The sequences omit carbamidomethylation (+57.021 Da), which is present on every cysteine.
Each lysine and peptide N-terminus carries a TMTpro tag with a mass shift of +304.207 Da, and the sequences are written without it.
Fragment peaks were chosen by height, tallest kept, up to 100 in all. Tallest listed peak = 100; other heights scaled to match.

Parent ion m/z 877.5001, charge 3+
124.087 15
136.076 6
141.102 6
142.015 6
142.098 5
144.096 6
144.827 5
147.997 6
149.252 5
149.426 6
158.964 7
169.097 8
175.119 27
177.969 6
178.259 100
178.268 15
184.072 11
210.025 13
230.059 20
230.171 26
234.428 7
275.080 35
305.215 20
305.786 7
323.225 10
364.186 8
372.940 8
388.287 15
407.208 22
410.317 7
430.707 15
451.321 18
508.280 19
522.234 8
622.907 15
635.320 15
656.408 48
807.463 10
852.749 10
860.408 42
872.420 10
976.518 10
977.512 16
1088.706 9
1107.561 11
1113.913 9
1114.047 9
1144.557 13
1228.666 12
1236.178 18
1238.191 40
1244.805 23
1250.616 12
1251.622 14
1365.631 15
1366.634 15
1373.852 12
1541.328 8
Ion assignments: y1 +R = 175.119, y6 = 656.408, y7 +K = 1088.706, y9 +GV = 1244.805, y9^2+ = 622.907, y10 +E = 1373.852, b5 = 860.408, b5^2+ = 430.707, b8 +LGN = 1144.557, b18^2+ = 1228.666, b4-H2O^2+ = 364.186, whole tag = 305.215
Best hit: SH[+15.9949]AEDLGNLEGVKPAVLTR
Match confidence: less likely, 35%

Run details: The analysed material came from Mus musculus. Sample details: material: heart. Digestion of the proteins employed trypsin. Spectra were acquired by HCD fragmentation; the instrument was Orbitrap Fusion Lumos.